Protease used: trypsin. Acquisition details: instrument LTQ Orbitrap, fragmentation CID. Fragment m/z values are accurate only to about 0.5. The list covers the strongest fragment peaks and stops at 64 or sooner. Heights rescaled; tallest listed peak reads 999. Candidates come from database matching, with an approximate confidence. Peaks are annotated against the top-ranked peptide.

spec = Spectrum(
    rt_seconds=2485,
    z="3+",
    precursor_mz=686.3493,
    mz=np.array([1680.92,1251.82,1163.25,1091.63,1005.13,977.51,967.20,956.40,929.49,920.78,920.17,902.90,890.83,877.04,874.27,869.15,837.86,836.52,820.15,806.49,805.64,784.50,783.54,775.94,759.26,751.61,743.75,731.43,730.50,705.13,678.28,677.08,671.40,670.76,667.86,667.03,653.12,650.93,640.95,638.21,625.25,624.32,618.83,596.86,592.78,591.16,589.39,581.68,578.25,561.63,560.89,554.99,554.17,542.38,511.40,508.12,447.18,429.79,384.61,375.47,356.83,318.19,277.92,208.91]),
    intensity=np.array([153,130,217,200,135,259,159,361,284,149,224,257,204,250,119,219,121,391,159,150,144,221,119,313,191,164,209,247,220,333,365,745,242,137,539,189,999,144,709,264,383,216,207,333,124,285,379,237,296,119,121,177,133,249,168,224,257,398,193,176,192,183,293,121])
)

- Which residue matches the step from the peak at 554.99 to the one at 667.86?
  Taking the difference yields 112.87, in agreement with leucine or isoleucine (L/I), residue mass 113.08.

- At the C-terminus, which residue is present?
  Lysine [K].

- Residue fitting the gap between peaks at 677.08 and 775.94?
  The gap is 98.86, which matches valine (V), residue mass 99.07.

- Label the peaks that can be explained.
  447.18 y4 | 578.25 y5 +M | 677.08 y6 +V | 775.94 y7 +V | 751.61 y13++ | 929.49 y16++ +PEE | 554.99 b5 | 277.92 b5++ | 667.86 b6 +I | 640.95 b11++ | 805.64 b14++ +VVM | 956.40 b17++ +NDA | 759.26 y7-NH3 | 874.27 y8-NH3 | 731.43 b13-H2O++ | 920.17 b16++ or y16-H2O++

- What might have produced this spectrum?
  AKPEEIQQLEDVVMNDAK
How sure: 0.99
Also possible: none

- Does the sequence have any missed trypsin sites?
  Count: 0.

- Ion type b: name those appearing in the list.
  b5, b6, b11, b14 and b17.